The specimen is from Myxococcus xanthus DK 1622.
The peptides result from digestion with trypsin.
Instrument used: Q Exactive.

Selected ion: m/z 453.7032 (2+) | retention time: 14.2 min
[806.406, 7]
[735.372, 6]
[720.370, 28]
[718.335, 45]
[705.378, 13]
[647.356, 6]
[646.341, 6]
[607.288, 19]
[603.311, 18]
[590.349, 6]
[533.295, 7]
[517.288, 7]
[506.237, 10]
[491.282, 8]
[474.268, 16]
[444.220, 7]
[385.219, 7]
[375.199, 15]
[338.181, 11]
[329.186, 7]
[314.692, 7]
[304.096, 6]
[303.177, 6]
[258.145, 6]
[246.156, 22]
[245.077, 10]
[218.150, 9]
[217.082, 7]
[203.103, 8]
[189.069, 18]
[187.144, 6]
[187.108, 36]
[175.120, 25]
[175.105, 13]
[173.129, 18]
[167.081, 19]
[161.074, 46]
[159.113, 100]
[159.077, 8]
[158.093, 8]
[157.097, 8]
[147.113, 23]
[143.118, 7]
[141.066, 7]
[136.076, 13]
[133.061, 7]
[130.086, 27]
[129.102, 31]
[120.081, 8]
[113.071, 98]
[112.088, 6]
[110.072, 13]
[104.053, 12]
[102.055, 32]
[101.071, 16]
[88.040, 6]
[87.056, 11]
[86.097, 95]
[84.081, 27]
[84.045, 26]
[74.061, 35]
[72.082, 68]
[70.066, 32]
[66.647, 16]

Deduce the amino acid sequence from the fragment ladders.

For precursor m/z 453.7032 and charge 2+: neutral mass 905.392 Da.

y ions, from the C-terminus, starting at water plus a proton (19.018):
y1 175.120: +156.102 = R
y2 246.156: +71.036 = A
y3 375.199: +129.043 = E
y4 474.268: +99.069 = V
y5 603.311: +129.043 = E
y6 718.335: +115.024 = D
How far from the last y ion to MH+? 188.06 = tentatively G + M, or S + T, order unknown

b series, read from the N-terminus, beginning at a proton (1.007):
b2 189.069: +188.062 = tentatively G + M, or S + T, order unknown
b3 304.096: +115.027 = D

Together the steps give [gap 188.062]DEVEAR, with each open stretch written as its mass.

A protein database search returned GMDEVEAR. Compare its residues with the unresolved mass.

GM weighs 188.062, for the gap of 188.062.
The peptide's calculated mass is 905.391 Da.

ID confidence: 0.99
Peak assignments: {"y1": 175.12, "y2": 246.16, "y3": 375.20, "y4": 474.27, "y5": 603.31, "y6": 718.34, "b2": 189.07, "b3": 304.10, "y1-NH3": 158.09, "a2": 161.07, "immonium V": 72.08, "immonium E-H2O": 84.05, "immonium D": 88.04, "immonium E": 102.06, "immonium M": 104.05, "immonium R-NH3": 112.09}